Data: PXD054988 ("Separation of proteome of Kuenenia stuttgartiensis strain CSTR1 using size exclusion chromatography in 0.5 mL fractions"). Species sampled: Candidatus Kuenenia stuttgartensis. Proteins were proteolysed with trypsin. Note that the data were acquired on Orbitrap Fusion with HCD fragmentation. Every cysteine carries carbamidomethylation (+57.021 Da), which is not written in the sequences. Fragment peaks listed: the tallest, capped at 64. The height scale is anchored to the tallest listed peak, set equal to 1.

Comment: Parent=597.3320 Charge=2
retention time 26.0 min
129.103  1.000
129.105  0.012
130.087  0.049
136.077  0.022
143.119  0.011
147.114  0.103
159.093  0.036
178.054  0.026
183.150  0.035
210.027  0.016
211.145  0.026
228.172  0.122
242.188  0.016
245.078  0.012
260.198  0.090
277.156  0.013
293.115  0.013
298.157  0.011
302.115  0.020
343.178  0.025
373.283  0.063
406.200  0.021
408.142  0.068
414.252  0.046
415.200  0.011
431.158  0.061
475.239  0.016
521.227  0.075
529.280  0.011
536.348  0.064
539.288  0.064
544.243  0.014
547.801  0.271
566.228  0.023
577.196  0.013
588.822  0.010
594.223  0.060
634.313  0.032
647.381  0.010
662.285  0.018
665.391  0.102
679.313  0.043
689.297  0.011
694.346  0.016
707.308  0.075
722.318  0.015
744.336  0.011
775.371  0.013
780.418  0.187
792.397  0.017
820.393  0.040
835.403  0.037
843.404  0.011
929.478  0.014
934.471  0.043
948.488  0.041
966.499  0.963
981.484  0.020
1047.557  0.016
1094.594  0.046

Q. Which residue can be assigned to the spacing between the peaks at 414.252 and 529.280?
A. It works out to 115.028, which fits aspartate (D) (residue mass 115.027).

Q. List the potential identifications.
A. VKWDEYLLK
Confidence: confident, 99%

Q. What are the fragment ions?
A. y1 147.114; y2 260.198; y3 373.283; y4 536.348; y5 665.391; y6 780.418; y7 966.499; y8 1094.594; y8++ 547.801; b2 228.172; b3 414.252; b4 529.280; b7 934.471; b8 1047.557; y1-H2O 129.103; y1-NH3 130.087; y2-H2O 242.188; y5-H2O 647.381; y7-H2O 948.488; y7-NH3++ 475.239; y8-NH3++ 539.288; b2-NH3 211.145; precursor-NH3++ 588.822; int DE 245.078; int YL 277.156; int EY 293.115; int WD 302.115; int EYL 406.200; int DEY 408.142; int WDE 431.158; int DEYL 521.227; int WDEY 594.223; Y immonium 136.077; W immonium 159.093

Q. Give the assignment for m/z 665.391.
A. Ion y5 is the peak at m/z 665.391: the last 5 residues (EYLLK), charge 1+.

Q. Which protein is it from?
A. Hypothetical (Tetraheme) protein (KSMBR1_1463, Q1PZE9, Kuenenia stuttgartiensis), residues 131 to 139; it is shared, with other genes numbering 1.

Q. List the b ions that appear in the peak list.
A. b2, b3, b4, b7 and b8.

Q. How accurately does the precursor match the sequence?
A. We calculate m/z 597.3319, so the error is +0.2 ppm.